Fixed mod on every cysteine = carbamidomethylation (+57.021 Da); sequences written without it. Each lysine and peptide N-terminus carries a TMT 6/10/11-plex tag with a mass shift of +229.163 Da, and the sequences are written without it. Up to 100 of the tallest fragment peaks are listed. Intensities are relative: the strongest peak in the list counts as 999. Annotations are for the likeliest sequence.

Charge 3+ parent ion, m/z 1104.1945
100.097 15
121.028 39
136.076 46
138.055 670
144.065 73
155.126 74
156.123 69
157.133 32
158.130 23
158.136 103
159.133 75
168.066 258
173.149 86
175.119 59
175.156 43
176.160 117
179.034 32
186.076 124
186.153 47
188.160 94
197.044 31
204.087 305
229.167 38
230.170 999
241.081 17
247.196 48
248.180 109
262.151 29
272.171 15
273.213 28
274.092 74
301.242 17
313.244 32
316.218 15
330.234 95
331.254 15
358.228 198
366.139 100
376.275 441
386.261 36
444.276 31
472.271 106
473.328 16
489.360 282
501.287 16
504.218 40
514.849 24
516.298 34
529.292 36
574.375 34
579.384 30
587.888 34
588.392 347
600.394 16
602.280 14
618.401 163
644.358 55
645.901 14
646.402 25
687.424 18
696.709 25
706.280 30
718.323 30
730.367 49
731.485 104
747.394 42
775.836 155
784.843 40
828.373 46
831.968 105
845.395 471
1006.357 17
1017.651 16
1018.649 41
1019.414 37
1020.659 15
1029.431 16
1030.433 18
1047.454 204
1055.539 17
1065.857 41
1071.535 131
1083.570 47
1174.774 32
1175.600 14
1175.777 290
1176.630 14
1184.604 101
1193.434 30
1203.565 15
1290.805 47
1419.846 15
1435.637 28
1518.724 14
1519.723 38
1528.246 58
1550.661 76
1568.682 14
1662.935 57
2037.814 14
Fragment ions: 376.275 [y1] | 489.360 [y2] | 618.401 [y3] | 731.485 [y4] | 1175.777 [y6] | 588.392 [y6++] | 1290.805 [y7] | 645.901 [y7++] | 1419.846 [y8] | 1662.935 [y10] | 831.968 [y10++] | 358.228 [b1] | 472.271 [b2] | 529.292 [b3] | 730.367 [b5] | 845.395 [b6] | 1047.454 [b8] | 602.280 [b9++] | 600.394 [y3-H2O] | 579.384 [y6-H2O++] | 1083.570 [y14-H3PO4++] | 1184.604 [y16-H3PO4++] | 828.373 [b6-NH3] | 1030.433 [b8-NH3] | 1435.637 [b11-H3PO4] | 718.323 [b11-H3PO4++] | 1550.661 [b12-H3PO4] | 775.836 [b12-H3PO4++] | 2037.814 [b16-H3PO4] | 1019.414 [b16-H3PO4++] | 330.234 [a1] | 444.276 [a2] | 1071.535 [parent-H3PO4+++] | 687.424 [internal SKIE] | 136.076 [imm Y] | 230.170 [tag ion]
Possible peptides:
- QNGSNDSDRYS[Phospho]DNEEDSKIELK - very high, 99%
Formula: C125[13C]12H220N34[15N]3O55P
Calculated mass: 3309.5607 Da
Error: +0.3 ppm
Bonds covered: 15 of 21
Species: Homo sapiens
Precursor neutral mass: 3309.562 Da
Order not shown by the fragments: S4-N5, S7-D8, Y10-D12, N13-E14, S17-K18

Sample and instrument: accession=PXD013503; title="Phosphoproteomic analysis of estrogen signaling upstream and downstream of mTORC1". The sample comes from Homo sapiens. The sample: strain: MCF-7; material: cells; mixed conditions: estrogen; estrogen plus rapamycin. Measured on Q Exactive.